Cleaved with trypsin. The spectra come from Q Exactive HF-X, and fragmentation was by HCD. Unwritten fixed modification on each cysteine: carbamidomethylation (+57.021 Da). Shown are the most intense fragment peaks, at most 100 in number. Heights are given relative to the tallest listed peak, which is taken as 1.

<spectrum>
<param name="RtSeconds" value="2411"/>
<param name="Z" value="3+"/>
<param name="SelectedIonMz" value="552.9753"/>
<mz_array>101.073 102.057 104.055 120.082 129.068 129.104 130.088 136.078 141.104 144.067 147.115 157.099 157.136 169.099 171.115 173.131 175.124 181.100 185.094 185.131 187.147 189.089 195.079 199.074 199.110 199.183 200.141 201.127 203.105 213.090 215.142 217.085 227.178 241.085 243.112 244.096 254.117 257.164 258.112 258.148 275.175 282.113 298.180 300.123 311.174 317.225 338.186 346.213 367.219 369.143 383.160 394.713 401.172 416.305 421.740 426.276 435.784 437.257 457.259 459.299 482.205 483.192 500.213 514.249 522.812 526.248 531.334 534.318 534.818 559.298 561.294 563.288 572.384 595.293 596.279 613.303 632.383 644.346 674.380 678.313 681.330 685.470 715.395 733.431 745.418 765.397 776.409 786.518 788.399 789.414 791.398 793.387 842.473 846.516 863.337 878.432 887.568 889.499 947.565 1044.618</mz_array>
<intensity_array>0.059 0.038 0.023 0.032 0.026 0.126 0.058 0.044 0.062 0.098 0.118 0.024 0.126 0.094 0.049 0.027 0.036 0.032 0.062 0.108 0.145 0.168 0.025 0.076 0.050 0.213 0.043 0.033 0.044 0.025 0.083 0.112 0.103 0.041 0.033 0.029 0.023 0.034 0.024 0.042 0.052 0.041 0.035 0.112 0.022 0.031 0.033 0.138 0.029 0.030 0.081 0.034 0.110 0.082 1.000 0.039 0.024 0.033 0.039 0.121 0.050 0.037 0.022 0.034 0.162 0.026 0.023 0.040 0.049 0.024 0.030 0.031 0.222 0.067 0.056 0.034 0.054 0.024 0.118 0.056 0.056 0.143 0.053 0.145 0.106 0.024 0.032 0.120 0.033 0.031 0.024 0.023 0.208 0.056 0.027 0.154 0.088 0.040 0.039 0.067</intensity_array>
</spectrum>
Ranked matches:
1) QEQNIPTITTDLRK: very strong, 99%
Calculated mass: 1655.8842 Da
Matched intensity: 20%
Bonds covered: 10 of 13
Source protein: Hydrolase (CKN69_01575, A0A7Z8D334)
Observed mass: 1655.904 Da
Residues the ladder does not order: Q1-E2, Q3-N4, L12-R13
Fragment annotation:
- a1, 101.073
- imm. E, 102.057
- y1-H2O, 129.104
- y1-NH3, 130.088
- y1, 147.115
- y3-NH3++, 200.141
- b2-NH3, 241.085
- y4-H2O++, 257.164
- b2, 258.112
- y6++, 367.219
- b3-NH3, 369.143
- y3, 416.305
- b4-H2O, 482.205
- b4-NH3, 483.192
- b4, 500.213
- y9++, 522.812
- y4, 531.334
- b5-H2O, 595.293
- b5-NH3, 596.279
- b5, 613.303
- y5, 632.383
- y6, 733.431
- y7, 846.516
- y8, 947.565
- y9, 1044.618
Likely interfering peptide: ILSIDTETGR, 2+, precursor 552.81. Ions: b2 227.178, y5 563.288, y6 678.313, y7 791.398, y8 878.432